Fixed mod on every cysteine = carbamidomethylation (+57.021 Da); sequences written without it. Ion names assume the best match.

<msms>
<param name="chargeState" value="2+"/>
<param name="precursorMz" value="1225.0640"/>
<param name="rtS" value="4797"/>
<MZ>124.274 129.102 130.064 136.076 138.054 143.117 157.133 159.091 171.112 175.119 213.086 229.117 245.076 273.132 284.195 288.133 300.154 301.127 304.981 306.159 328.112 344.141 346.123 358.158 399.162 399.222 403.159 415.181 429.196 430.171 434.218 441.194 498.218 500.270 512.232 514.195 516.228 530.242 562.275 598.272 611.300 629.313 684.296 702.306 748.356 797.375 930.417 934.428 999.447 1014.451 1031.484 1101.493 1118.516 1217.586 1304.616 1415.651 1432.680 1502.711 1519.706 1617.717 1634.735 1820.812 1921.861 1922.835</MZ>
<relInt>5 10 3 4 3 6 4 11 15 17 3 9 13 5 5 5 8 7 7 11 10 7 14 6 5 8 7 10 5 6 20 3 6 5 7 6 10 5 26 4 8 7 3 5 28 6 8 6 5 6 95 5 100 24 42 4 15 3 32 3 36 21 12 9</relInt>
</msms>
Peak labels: 1118.52 y8 | 1031.48 y7 | 1304.62 y10 | 1634.74 y13 | 1519.71 y12 | 748.36 y5 | 562.28 y4 | 1217.59 y9 | 1820.81 y14 | 434.22 y3 | 175.12 y1 | 1432.68 y11 | 171.11 b2 | 346.12 DET internal | 245.08 DE internal | 1921.86 y15 | 159.09 immonium W | 306.16 y2 | 328.11 DET-H2O internal | 229.12 ID internal | 930.42 b8 | 300.15 AID internal | 611.30 b6-H2O | 399.22 b4 | 629.31 b6 | 403.16 TWD internal | 143.12 a2 | 1014.45 y7-NH3 | 358.16 IDE internal | 934.43 y6 | 797.38 b7-H2O | 1101.49 y8-NH3 | 429.20 AIDE internal | 288.13 TW internal | 284.20 b3 | 999.45 b9-H2O | 1415.65 y11-NH3 | 598.27 PWWQ internal | 1617.72 y13-NH3
Suggested sequence: VAIDETWDSQSVSPWWQQMR (very strong)
Modified residues: none | Molecular formula: C109H157N29O34S | Theoretical neutral mass: 2448.1168 Da | Mass error: -1.4 ppm | Intensity explained: 83% | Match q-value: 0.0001 | Protein: Rab3 GTPase-activating protein non-catalytic subunit (Rab3gap2, Q8BMG7) | Residues: 804-823

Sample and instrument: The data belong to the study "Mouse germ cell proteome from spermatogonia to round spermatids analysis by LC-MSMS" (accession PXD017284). The sample was taken from Mus musculus. Proteins were digested with trypsin. MS2 spectra: HCD, acquired on Q Exactive HF.